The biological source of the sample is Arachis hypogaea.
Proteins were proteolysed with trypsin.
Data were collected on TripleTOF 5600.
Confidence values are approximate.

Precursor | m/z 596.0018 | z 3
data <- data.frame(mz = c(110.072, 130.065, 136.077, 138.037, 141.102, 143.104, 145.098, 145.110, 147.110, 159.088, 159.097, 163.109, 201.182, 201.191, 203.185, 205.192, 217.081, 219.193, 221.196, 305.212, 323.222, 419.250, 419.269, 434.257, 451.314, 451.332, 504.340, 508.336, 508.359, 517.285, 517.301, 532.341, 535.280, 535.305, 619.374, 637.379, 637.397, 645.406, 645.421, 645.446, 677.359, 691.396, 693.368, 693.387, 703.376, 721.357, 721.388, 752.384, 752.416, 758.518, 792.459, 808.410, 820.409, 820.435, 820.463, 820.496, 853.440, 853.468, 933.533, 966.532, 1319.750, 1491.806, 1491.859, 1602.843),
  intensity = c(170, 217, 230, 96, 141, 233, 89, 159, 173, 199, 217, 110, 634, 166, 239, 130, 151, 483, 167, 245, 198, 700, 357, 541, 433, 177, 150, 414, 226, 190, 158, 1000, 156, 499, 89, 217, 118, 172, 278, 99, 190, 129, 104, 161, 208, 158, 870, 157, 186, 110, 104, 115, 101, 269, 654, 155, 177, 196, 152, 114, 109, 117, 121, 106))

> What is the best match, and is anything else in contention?
[iTRAQ8plex]-ETWVLTDEGK[iTRAQ8plex]
Match probability: 0.99

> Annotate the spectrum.
451.314: y1, 508.336: y2, 637.379: y3, 752.416: y4, 853.468: y5, 966.532: y6, 434.257: b1, 535.305: b2, 721.388: b3, 820.463: b4, 933.533: b5, 619.374: y3-18, 517.285: b2-18, 703.376: b3-18, 693.387: a3, 792.459: a4, 305.212: whole tag

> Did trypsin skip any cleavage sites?
Missed cleavages: none.

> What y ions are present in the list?
y1, y2, y3, y4, y5 and y6.